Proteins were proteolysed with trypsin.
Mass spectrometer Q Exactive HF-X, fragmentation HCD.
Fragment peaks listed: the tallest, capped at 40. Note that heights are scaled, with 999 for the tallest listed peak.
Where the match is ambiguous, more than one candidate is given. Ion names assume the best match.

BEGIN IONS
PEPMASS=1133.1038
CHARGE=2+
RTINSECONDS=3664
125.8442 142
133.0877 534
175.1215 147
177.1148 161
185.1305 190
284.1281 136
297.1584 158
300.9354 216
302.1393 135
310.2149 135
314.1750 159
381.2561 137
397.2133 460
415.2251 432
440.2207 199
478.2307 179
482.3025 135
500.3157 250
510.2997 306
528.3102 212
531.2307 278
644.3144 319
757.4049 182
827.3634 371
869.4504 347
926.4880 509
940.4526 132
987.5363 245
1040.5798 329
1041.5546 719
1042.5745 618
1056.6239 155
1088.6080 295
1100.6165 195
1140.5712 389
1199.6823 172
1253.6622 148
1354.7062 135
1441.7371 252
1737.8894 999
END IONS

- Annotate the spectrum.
  * 175.1215 = y1+
* 478.2307 = y4+
* 827.3634 = y7+
* 940.4526 = y8+
* 1140.5712 = y10+
* 1253.6622 = y11+
* 1354.7062 = y12+
* 1441.7371 = y13+
* 1737.8894 = y16+
* 869.4504 = y16++
* 185.1305 = b2+
* 314.1750 = b3+
* 415.2251 = b4+
* 528.3102 = b5+
* 397.2133 = b4-H2O+
* 510.2997 = b5-H2O+
* 500.3157 = a5+
* 284.1281 = internal AET-H2O
* 297.1584 = internal PAQ
* 302.1393 = internal AET

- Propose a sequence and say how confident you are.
  * LAETLPAQSTIVTIFSDSSER, high, 99%

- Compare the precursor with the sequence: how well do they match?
  The calculated m/z comes out at 1133.0841, for an error of +17.4 ppm.

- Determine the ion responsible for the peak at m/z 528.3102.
  Ion b5+ is the peak at m/z 528.3102: the first 5 residues (LAETL), charge 1+.

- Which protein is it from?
  Cystathionine beta-synthase (C122C_0004, A0ABP2BBH4, Leuconostoc gasicomitatum), residues 275 to 295 (shared; other genes: 1).

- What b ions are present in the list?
  b2, b3, b4 and b5.